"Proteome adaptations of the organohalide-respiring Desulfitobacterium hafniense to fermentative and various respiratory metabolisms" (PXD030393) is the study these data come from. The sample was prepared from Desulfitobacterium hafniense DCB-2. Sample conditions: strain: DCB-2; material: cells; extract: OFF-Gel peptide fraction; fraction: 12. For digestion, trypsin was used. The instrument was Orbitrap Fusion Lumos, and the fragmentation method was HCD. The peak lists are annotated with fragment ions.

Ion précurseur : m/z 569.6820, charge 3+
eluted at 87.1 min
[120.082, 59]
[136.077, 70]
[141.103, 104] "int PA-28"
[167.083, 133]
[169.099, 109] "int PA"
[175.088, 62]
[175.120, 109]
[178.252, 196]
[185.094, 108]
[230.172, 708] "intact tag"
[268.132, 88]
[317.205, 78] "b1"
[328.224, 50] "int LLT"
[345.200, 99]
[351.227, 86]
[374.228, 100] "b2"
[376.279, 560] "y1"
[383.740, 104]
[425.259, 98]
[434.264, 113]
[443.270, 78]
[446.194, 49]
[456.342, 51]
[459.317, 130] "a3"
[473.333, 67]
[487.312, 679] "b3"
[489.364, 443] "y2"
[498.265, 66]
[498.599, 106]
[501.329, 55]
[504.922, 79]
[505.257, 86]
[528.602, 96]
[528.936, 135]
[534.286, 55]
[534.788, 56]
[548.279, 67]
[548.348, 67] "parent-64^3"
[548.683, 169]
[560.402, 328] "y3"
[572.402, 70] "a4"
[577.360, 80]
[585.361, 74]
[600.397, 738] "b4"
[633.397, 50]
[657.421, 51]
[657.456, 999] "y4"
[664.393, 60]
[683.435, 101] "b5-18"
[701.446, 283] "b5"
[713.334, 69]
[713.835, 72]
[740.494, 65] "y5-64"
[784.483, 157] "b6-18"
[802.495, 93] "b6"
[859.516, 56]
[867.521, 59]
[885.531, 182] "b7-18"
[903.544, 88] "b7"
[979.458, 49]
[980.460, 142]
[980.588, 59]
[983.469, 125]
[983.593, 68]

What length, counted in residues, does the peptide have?
Peptide length = 12 residues.

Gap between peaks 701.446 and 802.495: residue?
Gap of 101.049 observed, consistent with residue mass 101.048 for threonine (T).

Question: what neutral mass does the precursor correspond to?
1706.024 Da, from (m/z − 1.00728) × 3.

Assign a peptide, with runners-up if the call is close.
[+229.1629]-SGLLTTTM[+15.9949]PALK[+229.1629] 99%

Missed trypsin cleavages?
Count: 0.